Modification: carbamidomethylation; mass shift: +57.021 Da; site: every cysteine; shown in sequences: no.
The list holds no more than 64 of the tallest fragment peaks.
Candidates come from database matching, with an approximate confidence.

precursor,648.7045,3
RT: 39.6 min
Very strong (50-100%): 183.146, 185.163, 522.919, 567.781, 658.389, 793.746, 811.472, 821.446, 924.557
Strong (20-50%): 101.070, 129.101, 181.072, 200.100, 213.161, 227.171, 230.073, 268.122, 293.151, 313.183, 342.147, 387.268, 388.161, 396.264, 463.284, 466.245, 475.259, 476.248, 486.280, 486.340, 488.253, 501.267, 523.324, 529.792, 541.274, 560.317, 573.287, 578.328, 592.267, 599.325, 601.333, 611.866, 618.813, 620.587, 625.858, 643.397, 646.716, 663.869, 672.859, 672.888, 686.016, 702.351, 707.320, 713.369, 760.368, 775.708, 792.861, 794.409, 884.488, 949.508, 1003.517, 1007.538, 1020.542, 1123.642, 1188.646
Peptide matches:
#1 LKEMVPIIAQYGDVLVR [very high]
Theoretical neutral mass: 1943.0914 Da; Mass error: +0.1 ppm; Intensity explained: 34%; Observed mass: 1943.092 Da
Assignments: 387.27 [y3 +LVR] | 486.34 [y4 +V] | 658.39 [y6 +GD] | 821.45 [y7 +Y] | 949.51 [y8 +Q] | 475.26 [y8++] | 1020.54 [y9 +A] | 601.33 [b5] | 811.47 [b7 +PI] | 924.56 [b8 +I] | 1123.64 [b10 +AQ] | 466.25 [y8-H2O++] | 1003.52 [y9-NH3] | 663.87 [b12-NH3++] | 476.25 [internal IAQY] | 488.25 [internal KEMV] | 523.32 [internal PIIAQ] | 101.07 [imm(Q)]

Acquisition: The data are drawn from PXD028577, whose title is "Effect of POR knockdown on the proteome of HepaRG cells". Material from Homo sapiens was analysed. Recorded for this sample: strain: HepaRG; material: differentiated HepaRG cells. The proteins underwent trypsin digestion. Run on 6550 iFunnel Q-TOF LC/MS.